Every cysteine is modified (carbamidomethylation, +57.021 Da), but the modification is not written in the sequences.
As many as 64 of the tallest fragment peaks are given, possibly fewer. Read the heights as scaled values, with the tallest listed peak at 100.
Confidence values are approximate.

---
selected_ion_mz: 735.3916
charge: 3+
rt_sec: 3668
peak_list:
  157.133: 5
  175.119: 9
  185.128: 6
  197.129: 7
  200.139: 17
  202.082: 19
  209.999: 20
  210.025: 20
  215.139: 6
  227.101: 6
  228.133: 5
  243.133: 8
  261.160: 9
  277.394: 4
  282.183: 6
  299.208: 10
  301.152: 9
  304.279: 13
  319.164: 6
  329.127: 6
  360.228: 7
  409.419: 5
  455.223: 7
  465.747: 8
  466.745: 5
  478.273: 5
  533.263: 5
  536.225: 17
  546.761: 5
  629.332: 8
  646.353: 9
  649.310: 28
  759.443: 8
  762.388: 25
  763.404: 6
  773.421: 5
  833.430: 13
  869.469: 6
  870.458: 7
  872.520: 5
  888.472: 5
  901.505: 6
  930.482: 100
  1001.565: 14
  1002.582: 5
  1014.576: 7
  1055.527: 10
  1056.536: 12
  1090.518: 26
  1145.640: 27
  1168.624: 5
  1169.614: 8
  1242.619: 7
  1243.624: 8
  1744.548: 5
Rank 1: IALSNFLLEICPALLNCSR (firm, 99%)
Elemental formula: C97H162N26O28S2 | Calculated mass: 2203.1493 Da | Share of listed intensity explained: 58% | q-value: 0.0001 | Protein: Dynein heavy chain, cytoplasmic (TGGT1_294550, S7VWW7) | Protein positions: 6-24 | Organism: Toxoplasma gondii | Residues whose order the peaks leave open: I1-A2, L3-F6, N16-S18
Fragment ions:
175.119 y1 +R
536.225 y4 +NCS
649.310 y5 +L
762.388 y6 +L
833.430 y7 +A
930.482 y8 +P
465.747 y8(2+)
1090.518 y9 +C
185.128 b2 +IA
646.353 b6
759.443 b7 +L
872.520 b8 +L
1001.565 b9 +E
629.332 b6-NH3
157.133 a2
200.139 internal LN-CO
202.082 internal SN
215.139 internal LE-CO
228.133 internal LN
243.133 internal LE
261.160 internal FL
282.183 internal PAL
329.127 internal CPA

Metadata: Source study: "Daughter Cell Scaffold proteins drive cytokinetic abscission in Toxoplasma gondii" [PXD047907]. The specimen is from Toxoplasma gondii GT1. Recorded for this sample: material: tachyzoites. The peptides come from proteins digested with trypsin. Spectra were acquired on Q Exactive.